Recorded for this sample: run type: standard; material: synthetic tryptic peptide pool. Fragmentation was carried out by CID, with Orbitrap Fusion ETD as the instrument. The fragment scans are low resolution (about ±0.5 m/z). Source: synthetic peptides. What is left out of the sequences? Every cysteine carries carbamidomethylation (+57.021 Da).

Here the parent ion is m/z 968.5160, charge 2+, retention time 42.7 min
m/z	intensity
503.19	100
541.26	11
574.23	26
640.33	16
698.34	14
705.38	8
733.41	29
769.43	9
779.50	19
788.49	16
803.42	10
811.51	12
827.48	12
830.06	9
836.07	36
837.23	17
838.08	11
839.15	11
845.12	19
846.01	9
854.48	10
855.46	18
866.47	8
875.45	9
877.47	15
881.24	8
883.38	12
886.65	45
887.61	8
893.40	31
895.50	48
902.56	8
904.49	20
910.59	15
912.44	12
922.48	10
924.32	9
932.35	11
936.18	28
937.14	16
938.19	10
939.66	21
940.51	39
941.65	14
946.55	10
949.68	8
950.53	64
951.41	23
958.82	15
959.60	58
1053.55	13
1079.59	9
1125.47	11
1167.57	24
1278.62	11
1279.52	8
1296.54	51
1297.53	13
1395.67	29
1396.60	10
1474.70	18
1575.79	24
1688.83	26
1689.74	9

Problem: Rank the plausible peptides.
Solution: ALGDALVENNQLHVTLTQ, 99%

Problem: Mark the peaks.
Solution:
y6: 698.34
y7 +L: 811.51
y9 +NQ: 1053.55
y10 +N: 1167.57
y11 +E: 1296.54
y12 +V: 1395.67
b6: 541.26
b7 +V: 640.33
b8 +E: 769.43
b9 +N: 883.38
b11 +NQ: 1125.47
b14 +LHV: 1474.70
b15 +T: 1575.79
b15^2: 788.49
b16 +L: 1688.83
b17^2 +T: 895.50
y8-NH3: 922.48
y11-H2O: 1278.62
b9-NH3: 866.47
b16-H2O^2: 836.07
a9: 855.46
p-H2O^2: 959.60
y11-H2O iso1: 1279.52
y11 iso1: 1297.53
y12 iso1: 1396.60
b16 iso1: 1689.74

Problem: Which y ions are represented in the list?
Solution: y6, y7, y9, y10, y11 and y12.

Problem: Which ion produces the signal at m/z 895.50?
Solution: m/z 895.50 corresponds to b17^2, i.e. the first 17 residues (ALGDALVENNQLHVTLT), charge 2+.

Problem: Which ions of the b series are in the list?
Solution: b6, b7, b8, b9, b11, b14, b15, b16 and b17.